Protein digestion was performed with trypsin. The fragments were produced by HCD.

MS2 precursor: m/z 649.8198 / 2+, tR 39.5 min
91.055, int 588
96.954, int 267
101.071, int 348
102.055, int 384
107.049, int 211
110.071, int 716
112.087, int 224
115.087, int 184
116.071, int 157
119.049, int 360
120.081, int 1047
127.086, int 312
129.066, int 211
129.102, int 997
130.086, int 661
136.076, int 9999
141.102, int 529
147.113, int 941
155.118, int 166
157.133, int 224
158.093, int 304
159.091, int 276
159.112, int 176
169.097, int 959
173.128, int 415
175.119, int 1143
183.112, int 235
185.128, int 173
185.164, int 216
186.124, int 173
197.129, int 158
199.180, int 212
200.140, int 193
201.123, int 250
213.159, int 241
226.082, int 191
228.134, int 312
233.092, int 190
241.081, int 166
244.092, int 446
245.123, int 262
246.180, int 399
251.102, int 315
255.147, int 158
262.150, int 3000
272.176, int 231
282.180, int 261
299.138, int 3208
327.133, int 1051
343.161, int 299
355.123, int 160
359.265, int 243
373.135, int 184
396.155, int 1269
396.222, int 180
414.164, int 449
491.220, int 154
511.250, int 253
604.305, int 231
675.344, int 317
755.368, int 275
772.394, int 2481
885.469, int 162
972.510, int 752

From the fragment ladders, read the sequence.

The uncharged mass of the precursor at m/z 649.8198 (2+) is 1297.625 Da.

For the y series, read from the C-terminus and start from water plus a proton (19.018):
y1 175.119: +156.101 = R
y2 262.150: +87.031 = S
y4 491.220: +229.070 = a mass that would fit D + N
y5 604.305: +113.085 = L/I
y6 675.344: +71.039 = A
y7 772.394: +97.050 = P
y8 885.469: +113.075 = L/I
y9 972.510: +87.041 = S
Gap from the last y ion to MH+: 326.12 = possibly Y + Y

Series: b; read from: N-terminus; start: a proton (1.007):
b2 327.133: +326.126 = possibly Y + Y
b3 414.164: +87.031 = S

So far the sequence reads (326.126 Da)SLPAL(229.070 Da)SR, with masses in place of the unread parts. Read L as L or I.

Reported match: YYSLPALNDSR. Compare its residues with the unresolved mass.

- YY: calculated 326.127, observed 326.126
- ND: calculated 229.070, observed 229.070
The whole peptide comes to 1297.630 Da, against 1297.625 measured.

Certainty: 99%
Peak assignments:
| m/z | ion |
|---|---|
| 112.09 | R-NH3 immonium |
| 136.08 | Y immonium |
| 141.10 | PA-CO internal |
| 157.13 | AL-CO internal |
| 158.09 | y1-NH3+ |
| 169.10 | PA internal |
| 173.13 | SL-CO internal |
| 175.12 | y1+ |
| 183.11 | SL-H2O internal |
| 185.13 | AL internal |
| 200.14 | LN-CO internal |
| 201.12 | SL internal |
| 228.13 | LN internal |
| 233.09 | YS-H2O internal |
| 245.12 | y2-NH3+ |
| 251.10 | YS internal |
| 262.15 | y2+ |
| 282.18 | LPA internal |
| 299.14 | a2+ |
| 327.13 | b2+ |
| 343.16 | LND internal |
| 396.16 | b3-H2O+ |
| 396.22 | PALN internal |
| 414.16 | b3+ |
| 491.22 | y4+ |
| 511.25 | PALND internal |
| 604.31 | y5+ |
| 675.34 | y6+ |
| 755.37 | y7-NH3+ |
| 772.39 | y7+ |
| 885.47 | y8+ |
| 972.51 | y9+ |